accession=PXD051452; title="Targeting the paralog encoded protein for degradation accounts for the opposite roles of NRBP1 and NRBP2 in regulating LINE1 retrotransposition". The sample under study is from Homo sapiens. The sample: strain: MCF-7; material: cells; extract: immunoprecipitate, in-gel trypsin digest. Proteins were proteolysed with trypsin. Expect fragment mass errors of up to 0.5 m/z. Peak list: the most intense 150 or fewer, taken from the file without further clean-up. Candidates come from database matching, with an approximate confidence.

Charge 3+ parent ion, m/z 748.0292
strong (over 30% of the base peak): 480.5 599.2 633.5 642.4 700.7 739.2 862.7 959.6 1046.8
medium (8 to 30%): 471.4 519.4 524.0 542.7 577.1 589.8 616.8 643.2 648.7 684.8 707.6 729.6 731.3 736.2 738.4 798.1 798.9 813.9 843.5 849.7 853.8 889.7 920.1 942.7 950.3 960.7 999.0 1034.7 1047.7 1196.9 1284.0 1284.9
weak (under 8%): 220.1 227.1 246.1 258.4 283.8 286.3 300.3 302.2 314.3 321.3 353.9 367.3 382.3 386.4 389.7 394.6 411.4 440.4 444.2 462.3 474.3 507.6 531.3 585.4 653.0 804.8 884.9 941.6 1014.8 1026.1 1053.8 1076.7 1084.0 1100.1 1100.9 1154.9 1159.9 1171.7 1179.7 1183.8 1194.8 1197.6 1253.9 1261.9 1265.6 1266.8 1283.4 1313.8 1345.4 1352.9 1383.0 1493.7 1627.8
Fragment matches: y9++ at 480.5, y5 at 519.4, y10++ at 524.0, b12++ at 542.7, b13++ at 599.2, b14-H2O++ at 633.5, b14++ at 642.4, y6 at 648.7, y13++ at 700.7, b17++ at 798.1, y15-H2O++ at 804.8, y15++ at 813.9, b10 at 843.5, b18-H2O++ at 853.8, y8 or b18++ at 862.7, y9-H2O at 941.6, y9-NH3 at 942.7, y9 at 959.6, y9 isotope at 960.7, b21++ at 999.0, b22++ at 1034.7, y10 at 1046.8, y10 isotope at 1047.7, y11 at 1159.9, b13 at 1196.9, b14 at 1284.0, b14 isotope at 1284.9
Proposed sequence: HGGPGPGGPEPE(+14.02)LSPITEGSEAR 85%
Calculated mass: 2241.0662 Da; Precursor error: -0.2 ppm; Matched intensity: 59%; Bonds covered: 9 of 22; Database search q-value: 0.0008; From protein: RelA-associated inhibitor (PPP1R13L, Q8WUF5); Precursor neutral mass: 2241.066 Da; Order not fixed by the main ion series: H1-G8, P9-E10, P11-E12, P15-T17, G19-E21